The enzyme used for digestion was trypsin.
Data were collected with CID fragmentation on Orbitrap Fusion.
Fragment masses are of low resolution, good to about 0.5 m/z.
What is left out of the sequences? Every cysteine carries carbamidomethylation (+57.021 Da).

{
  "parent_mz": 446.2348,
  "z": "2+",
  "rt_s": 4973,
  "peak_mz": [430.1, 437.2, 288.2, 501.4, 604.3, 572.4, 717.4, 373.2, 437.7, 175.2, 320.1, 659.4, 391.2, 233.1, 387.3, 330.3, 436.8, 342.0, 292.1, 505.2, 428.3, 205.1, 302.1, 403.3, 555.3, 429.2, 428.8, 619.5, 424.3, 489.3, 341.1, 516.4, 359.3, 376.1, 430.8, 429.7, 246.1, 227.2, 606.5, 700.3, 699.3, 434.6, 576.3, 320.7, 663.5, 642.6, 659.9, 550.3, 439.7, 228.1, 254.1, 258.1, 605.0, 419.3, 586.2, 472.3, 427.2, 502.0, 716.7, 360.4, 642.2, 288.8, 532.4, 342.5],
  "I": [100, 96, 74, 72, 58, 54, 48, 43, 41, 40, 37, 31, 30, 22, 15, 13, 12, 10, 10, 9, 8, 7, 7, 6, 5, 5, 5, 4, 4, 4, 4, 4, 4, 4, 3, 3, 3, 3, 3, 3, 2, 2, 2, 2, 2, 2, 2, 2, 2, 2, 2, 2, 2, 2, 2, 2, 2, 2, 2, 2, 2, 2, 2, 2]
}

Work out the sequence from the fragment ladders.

From precursor m/z 446.2348 and charge 2+, the neutral mass comes to 890.455 Da.

Reading the y ions from the C-terminus, with water plus a proton (19.018) as the start:
y1 175.2: +156.2 = R
y2 288.2: +113.0 = L/I
y3 387.3: +99.1 = V
y4 501.4: +114.1 = N
y5 572.4: +71.0 = A
y6 659.4: +87.0 = S
Intact peptide (MH+) less the final y ion: 232.1 = a gap that may be M + T (this step gives no order)

For the b series, read from the N-terminus and start from a proton (1.007):
b2 233.1: +232.1 = a gap that may be M + T (this step gives no order)
b3 320.1: +87.0 = S
b4 391.2: +71.1 = A
b5 505.2: +114.0 = N
b6 604.3: +99.1 = V
b7 717.4: +113.1 = L/I
Beyond the last b ion, up to the whole peptide (MH+, less water): 156.1 = R

What the steps support is <232.1>SANVLR; they leave the rest open. Mass does not tell L from I, so L stands for either.

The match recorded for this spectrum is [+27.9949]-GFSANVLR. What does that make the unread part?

232.1 = [+27.9949]-GF (calculated 232.085)
Calculated mass 890.461 Da; observed 890.455 Da.

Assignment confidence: strong, 90%
What each peak is: 437.2 parent-H2O++, 288.2 y2, 501.4 y4, 604.3 b6, 572.4 y5, 717.4 b7, 373.2 b4-H2O, 175.2 y1, 320.1 b3, 659.4 y6, 391.2 b4, 233.1 b2, 387.3 y3, 330.3 y6++, 292.1 a3, 505.2 b5, 205.1 a2, 302.1 b3-H2O, 555.3 y5-NH3, 700.3 b7-NH3, 699.3 b7-H2O, 576.3 a6